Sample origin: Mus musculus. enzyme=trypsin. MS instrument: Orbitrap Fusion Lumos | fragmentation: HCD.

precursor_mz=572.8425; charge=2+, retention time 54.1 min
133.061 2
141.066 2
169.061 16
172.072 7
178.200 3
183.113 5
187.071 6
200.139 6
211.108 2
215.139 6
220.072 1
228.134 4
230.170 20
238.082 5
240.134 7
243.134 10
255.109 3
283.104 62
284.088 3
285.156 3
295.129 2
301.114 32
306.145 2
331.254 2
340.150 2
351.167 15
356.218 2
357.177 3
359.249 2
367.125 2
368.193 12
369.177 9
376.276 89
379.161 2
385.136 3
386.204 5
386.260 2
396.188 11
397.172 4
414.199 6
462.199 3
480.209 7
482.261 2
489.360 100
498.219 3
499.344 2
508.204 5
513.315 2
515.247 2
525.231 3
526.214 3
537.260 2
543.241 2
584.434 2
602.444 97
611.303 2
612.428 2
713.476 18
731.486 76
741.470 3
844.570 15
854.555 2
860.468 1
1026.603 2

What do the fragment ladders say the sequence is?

The precursor m/z of 572.8425 at charge 2+ translates to a neutral mass of 1143.670 Da.

From the C-terminus, the y series, with water plus one proton (19.018) as its origin:
y1 376.276: +357.258 = K(+229.16)
y2 489.360: +113.084 = L/I
y3 602.444: +113.084 = L/I
y4 731.486: +129.042 = E
y5 844.570: +113.084 = L/I
Step from the last y ion to MH+: 300.11 = possibly H + Y, or N + W

Reading from the N-terminal end, the b series starts at a proton (1.007):
b? 187.071: +186.064 = possibly W, or A + D, or E + G
b? 301.114: +114.043 = N
b? 414.199: +113.085 = L/I
b? 543.241: +129.042 = E
Mass difference, last b ion to MH+ minus H2O: 583.43 = residues not identified by this step

From these steps alone: [186.064]NLELLK[TMT6plex]. L stands for leucine or isoleucine, which have the same mass.

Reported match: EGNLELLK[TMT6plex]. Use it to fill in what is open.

Gap 186.064 -> EG (186.064)
Peptide mass: 1143.670 Da (calculated).

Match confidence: confident, 99%
Ions assigned:
489.360,y2
602.444,y3
376.276,y1
731.486,y4
283.104,b3-H2O
301.114,b3
230.170,cleaved tag
713.476,y4-H2O
169.061,b2-H2O
844.570,y5
396.188,b4-H2O
243.134,internal-LE
172.072,internal-GN
187.071,b2
200.139,internal-NL-CO
414.199,b4
215.139,internal-LE-CO
386.204,a4
397.172,b4-NH3
228.134,internal-NL
284.088,b3-NH3
285.156,internal-GNL
525.231,b5-H2O
526.214,b5-NH3
357.177,internal-NLE
543.241,b5
359.249,y1-NH3
356.218,internal-LEL
584.434,y3-H2O
515.247,a5